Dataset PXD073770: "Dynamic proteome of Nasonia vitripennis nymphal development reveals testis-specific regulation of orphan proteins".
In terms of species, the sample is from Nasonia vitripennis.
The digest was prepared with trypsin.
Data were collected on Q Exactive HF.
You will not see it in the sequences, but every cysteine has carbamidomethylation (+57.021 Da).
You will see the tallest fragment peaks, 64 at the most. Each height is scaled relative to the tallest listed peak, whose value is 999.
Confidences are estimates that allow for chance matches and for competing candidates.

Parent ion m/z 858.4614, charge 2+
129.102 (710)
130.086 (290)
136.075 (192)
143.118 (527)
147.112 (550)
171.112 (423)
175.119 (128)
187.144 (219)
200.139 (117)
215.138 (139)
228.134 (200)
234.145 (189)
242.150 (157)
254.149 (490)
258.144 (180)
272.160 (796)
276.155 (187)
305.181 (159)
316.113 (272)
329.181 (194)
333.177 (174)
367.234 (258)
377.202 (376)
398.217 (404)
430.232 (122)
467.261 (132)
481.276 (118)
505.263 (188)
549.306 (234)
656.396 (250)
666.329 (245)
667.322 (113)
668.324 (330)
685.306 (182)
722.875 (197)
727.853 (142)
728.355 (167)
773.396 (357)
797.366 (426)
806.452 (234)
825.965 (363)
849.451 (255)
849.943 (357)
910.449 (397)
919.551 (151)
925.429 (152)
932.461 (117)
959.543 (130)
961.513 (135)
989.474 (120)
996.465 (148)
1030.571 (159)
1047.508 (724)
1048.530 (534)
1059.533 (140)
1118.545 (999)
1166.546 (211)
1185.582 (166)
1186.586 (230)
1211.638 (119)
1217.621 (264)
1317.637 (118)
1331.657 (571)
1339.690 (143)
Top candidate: GITINVAHIEYQTEK
Assignment confidence: 90%
Other contenders: nothing close
Mods: none; Molecular formula: C76H122N20O25; Bond coverage: 13 of 14; Protein's organism: Nasonia vitripennis; Neutral mass: 1714.908 Da; Order not fixed by the main ion series: G1-I2
Annotated peaks: y1-18 129.102, y1-17 130.086, imm Y 136.075, a2 143.118, y1 147.112, b2 171.112, internal IT-28 187.144, internal IN-28 200.139, internal IT 215.138, internal IN 228.134, b3-18 254.149, y2-18 258.144, b3 272.160, y2 276.155, internal TIN 329.181, b4-18 367.234, y3 377.202, b5-18 481.276, y4 505.263, y11^2 666.329, y5 668.324, y12^2 722.875, y13^2 773.396, y6 797.366, b8 806.452, p-18^2 849.451, p-17^2 849.943, y7 910.449, b10-18 1030.571, y8 1047.508, y9 1118.545, b11 1211.638, y10 1217.621, y11 1331.657, b12 1339.690